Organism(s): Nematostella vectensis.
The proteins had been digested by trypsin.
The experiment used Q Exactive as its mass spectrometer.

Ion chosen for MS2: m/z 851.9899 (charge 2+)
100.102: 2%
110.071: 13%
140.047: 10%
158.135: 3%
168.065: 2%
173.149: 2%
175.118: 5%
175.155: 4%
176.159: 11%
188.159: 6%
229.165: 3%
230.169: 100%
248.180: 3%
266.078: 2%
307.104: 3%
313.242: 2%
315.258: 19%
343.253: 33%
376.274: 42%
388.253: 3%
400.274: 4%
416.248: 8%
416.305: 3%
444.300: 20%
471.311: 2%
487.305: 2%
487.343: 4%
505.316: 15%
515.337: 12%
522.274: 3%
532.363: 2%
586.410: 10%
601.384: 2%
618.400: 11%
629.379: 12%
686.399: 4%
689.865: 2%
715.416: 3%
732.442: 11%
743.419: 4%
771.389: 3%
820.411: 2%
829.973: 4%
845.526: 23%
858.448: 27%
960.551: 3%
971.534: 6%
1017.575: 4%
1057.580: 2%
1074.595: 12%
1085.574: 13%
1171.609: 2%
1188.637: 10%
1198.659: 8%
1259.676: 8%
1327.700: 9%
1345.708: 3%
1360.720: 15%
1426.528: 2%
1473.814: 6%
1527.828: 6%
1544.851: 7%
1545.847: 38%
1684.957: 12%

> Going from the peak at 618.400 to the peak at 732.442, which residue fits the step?
Difference 114.042, in line with asparagine (N) (residue mass 114.043).

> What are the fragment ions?
mz,ion
376.27,y1 +K(tmt)
505.32,y2 +E
618.40,y3 +L
732.44,y4 +N
845.53,y5 +L
960.55,y6 +D
1017.58,y7 +G
1074.60,y8 +G
1188.64,y9 +N
1259.68,y10 +A
1360.72,y11 +T
343.25,b1 +(tmt)-L
444.30,b2 +T
515.34,b3 +A
629.38,b4 +N
686.40,b5 +G
743.42,b6 +G
858.45,b7 +D
971.53,b8 +L
1085.57,b9 +N
1198.66,b10 +L
1327.70,b11 +E
487.31,y2-H2O
715.42,y4-NH3
1171.61,y9-NH3
315.26,a1
416.31,a2
487.34,a3
601.38,a4
1057.58,a9
230.17,tag ion

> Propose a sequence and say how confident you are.
(tmt)-LTANGGDLNLEK(tmt)
Match confidence: 99%
Close rivals: none